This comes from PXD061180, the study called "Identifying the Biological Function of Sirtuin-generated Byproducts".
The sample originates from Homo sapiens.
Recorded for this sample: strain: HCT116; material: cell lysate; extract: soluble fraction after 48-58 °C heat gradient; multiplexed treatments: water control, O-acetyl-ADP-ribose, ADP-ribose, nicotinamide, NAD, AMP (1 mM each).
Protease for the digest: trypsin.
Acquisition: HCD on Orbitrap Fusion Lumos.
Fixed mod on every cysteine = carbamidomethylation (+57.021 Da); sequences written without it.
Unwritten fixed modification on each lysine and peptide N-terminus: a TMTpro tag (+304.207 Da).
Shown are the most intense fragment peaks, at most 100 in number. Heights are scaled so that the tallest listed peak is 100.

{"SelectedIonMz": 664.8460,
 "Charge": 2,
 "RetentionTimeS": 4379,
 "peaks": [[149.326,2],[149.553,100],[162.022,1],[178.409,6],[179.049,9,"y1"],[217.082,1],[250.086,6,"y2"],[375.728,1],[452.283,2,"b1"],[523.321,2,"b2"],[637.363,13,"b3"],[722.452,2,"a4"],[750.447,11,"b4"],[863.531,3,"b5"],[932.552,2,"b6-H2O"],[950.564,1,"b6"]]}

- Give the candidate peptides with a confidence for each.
  1. FANILSEAC - 99%

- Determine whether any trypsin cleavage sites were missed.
  None were missed.